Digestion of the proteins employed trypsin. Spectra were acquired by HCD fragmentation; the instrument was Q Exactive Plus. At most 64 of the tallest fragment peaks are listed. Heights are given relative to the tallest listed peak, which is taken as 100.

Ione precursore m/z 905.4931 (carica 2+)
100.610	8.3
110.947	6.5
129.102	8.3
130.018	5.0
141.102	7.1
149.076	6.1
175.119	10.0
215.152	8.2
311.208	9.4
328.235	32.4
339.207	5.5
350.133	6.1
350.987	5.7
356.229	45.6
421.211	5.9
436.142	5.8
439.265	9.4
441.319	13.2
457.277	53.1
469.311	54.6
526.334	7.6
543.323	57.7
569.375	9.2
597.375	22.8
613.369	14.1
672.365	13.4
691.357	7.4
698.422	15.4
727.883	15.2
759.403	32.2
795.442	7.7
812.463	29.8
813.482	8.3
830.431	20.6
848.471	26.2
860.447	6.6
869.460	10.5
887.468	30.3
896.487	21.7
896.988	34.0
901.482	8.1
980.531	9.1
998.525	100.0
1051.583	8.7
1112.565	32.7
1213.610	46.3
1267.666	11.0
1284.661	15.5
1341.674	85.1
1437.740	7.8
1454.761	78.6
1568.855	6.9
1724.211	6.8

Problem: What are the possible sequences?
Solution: K[+114.0429]IIGATNPAASEPGTIR
ID confidence: 0.99

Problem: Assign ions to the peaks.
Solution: y1 = 175.119 | a1 = 215.152 | a2 = 328.235 | b2-NH3 = 339.207 | b2 = 356.229 | a3 = 441.319 | b3 = 469.311 | b4 = 526.334 | y5 = 543.323 | a5 = 569.375 | b5 = 597.375 | y6 = 672.365 | b6 = 698.422 | y15 2+ = 727.883 | y7 = 759.403 | b7-NH3 = 795.442 | b7 = 812.463 | y8 = 830.431 | precursor-H2O 2+ = 896.487 | precursor-NH3 2+ = 896.988 | y9 = 901.482 | y10-H2O = 980.531 | y10 = 998.525 | b10 = 1051.583 | y11 = 1112.565 | y12 = 1213.610 | b12 = 1267.666 | y13 = 1284.661 | y14 = 1341.674 | y15-NH3 = 1437.740 | y15 = 1454.761